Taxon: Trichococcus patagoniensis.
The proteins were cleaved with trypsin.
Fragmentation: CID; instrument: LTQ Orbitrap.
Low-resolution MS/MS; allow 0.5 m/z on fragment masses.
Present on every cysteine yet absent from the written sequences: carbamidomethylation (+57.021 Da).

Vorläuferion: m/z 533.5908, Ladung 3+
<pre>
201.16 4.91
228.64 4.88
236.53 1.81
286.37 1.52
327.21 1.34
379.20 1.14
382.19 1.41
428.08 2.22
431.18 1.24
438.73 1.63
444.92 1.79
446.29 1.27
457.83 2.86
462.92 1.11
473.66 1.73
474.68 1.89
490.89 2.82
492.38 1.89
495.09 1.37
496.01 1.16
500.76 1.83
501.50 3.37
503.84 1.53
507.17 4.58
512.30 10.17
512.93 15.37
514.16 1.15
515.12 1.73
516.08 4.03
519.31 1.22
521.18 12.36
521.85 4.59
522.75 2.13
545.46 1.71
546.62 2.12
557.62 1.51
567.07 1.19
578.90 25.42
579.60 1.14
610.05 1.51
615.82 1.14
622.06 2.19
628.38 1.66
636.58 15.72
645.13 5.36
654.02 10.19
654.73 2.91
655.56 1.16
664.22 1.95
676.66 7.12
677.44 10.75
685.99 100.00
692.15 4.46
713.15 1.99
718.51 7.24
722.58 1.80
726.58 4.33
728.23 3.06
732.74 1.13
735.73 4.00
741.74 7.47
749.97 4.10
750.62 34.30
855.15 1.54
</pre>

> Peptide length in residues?
A total of 13 residues.

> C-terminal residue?
K (lysine).

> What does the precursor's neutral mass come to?
Multiplying (m/z − 1.00728) by 3 gives a neutral mass of 1597.751 Da.

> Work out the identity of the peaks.
* 521.18 = y8^2+
* 578.90 = y9^2+ +D
* 685.99 = y11^2+ +VD
* 750.62 = y12^2+ +E
* 512.30 = y8-18^2+
* 201.16 = a2
* 636.58 = y10^2+ or b11-18^2+

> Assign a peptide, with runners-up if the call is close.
{"VEVDDRNEKM[Oxidation]GYK": "99%"}

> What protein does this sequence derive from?
Threonine--tRNA ligase (thrS, A0A2T5IQX5), residues 577 to 589.

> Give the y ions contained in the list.
y8, y9, y11 and y12.